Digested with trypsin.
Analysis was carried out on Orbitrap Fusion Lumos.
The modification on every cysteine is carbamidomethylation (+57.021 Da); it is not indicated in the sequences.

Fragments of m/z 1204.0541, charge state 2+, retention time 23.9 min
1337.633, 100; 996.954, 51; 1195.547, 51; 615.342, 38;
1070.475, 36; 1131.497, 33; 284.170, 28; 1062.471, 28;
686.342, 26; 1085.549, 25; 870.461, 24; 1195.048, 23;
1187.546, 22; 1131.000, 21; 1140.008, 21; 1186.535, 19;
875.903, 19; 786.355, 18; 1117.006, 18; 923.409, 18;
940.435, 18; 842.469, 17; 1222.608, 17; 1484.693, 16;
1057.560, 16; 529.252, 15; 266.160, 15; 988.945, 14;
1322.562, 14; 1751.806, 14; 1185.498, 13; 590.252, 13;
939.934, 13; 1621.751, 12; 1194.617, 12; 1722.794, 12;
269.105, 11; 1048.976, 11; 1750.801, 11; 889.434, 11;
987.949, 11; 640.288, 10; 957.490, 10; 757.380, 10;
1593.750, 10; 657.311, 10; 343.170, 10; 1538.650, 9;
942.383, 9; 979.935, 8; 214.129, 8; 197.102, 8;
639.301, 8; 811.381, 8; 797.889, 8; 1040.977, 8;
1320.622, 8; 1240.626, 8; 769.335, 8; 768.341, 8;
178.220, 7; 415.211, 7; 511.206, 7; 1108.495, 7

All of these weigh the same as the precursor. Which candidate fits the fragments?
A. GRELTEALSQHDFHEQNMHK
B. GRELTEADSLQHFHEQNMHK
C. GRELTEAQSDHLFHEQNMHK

A

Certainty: 99%
Assignments: b12 1337.633, b17^2 996.954, precursor-NH3^2 1195.547, y8 1070.475, b19^2 13C 1131.497, y2 284.170, b18^2 1062.471, b6 686.342, b10 1085.549, b8 870.461, precursor-H2O^2 1195.048, b19^2 1131.000, b15^2 875.903, y6 786.355, y7 923.409, b16^2 13C 940.435, a8 842.469, b11 1222.608, b13 1484.693, a10 1057.560, y4 529.252, y2-H2O 266.160, y10 1322.562, b15 13C 1751.806, y9 1185.498, b16^2 939.934, b14 1621.751, a11 1194.617, internal MH 269.105, b15 1750.801, b17-H2O^2 987.949, y5-NH3 640.288, b9 957.490, b7 757.380, y5 657.311, b3 343.170, b2 214.129, b2-NH3 197.102, b14^2 811.381, b12-NH3 1320.622, y12^2 769.335, y6-H2O 768.341, y3 415.211, internal QNMH 511.206